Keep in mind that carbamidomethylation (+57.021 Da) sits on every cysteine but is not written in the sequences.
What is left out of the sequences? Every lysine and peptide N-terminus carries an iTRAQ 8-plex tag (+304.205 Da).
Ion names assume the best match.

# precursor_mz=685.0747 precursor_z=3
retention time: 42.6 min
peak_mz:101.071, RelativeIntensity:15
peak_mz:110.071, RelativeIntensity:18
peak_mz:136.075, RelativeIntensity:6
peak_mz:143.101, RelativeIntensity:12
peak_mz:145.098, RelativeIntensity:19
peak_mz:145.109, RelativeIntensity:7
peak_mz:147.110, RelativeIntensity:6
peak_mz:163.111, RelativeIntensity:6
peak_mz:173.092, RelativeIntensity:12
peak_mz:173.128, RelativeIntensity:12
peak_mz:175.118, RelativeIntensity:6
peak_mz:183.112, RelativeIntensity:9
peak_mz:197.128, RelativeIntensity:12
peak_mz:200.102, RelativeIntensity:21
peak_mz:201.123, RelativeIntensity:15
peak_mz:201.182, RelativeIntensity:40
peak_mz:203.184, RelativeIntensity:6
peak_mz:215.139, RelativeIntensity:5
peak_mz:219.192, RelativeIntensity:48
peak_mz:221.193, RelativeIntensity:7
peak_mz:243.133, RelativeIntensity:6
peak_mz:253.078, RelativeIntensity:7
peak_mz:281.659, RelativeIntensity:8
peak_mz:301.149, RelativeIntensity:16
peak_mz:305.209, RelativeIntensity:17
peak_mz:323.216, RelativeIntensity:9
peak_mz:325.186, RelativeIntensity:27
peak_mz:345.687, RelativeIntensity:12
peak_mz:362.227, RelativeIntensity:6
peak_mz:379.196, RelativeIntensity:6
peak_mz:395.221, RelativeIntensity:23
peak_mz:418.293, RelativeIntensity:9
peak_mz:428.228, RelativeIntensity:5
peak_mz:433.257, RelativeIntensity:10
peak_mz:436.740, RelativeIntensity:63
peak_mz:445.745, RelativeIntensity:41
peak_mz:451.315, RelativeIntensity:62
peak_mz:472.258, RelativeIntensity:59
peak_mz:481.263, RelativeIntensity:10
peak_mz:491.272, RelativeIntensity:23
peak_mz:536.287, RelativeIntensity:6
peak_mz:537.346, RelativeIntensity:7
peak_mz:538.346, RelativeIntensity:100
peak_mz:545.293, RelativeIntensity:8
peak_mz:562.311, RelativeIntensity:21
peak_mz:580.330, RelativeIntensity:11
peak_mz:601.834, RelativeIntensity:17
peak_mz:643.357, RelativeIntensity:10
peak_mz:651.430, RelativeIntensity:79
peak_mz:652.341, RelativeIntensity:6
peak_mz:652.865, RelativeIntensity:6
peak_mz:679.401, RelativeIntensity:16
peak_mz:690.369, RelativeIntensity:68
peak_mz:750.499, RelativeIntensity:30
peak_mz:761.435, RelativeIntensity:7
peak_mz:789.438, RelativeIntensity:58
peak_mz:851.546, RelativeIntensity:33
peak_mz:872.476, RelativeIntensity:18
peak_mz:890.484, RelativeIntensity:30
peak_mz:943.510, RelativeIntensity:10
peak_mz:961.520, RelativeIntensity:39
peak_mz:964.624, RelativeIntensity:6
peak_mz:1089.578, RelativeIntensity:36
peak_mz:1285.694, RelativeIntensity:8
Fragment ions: y2 = 538.346 | y3 = 651.430 | b4 = 690.369 | y1 = 451.315 | b5 = 789.438 | b7 = 961.520 | b8 = 1089.578 | y5 = 851.546 | b6 = 890.484 | y4 = 750.499 | b2 = 491.272 | int AQ = 200.102 | b3 = 562.311 | int TA-CO = 145.098 | b6-H2O = 872.476 | cleaved tag = 305.209 | p-NH3+++ = 679.401 | int TAQ = 301.149 | int VT = 201.123 | Q immonium = 101.071 | int TA = 173.092 | int VT-CO = 173.128 | int LT-H2O = 197.128 | b7-H2O = 943.510 | int VT-H2O = 183.112 | b10-H2O = 1285.694 | y6 = 964.624 | int LT = 215.139
Peptide call: GEAQVTAQLTVLSK (0.99)
Modified residues: only the fixed ones
Formula: C76[13C]14H157N23[15N]2O28
Calculated monoisotopic mass: 2052.2040 Da
Precursor mass error: -0.9 ppm
Explained intensity: 59%
Measured neutral mass: 2052.202 Da

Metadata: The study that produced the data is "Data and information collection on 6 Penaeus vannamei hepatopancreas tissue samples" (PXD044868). This one is from Penaeus vannamei. Shrimp (Penaeus vannamei) were injected with dsRNA against interferon regulatory factor (PvIRF) or control EGFP dsRNA, then infected with white spot syndrome virus 12 h later. Hepatopancreas was collected 12 h after infection, pooled into three subgroups per group, and profiled by iTRAQ quantitative proteomics. Sample conditions: material: hepatopancreas; treatment: white spot syndrome virus infection; time: 12 h post infection. Digestion of the proteins employed trypsin. For these measurements the instrument was Q Exactive HF.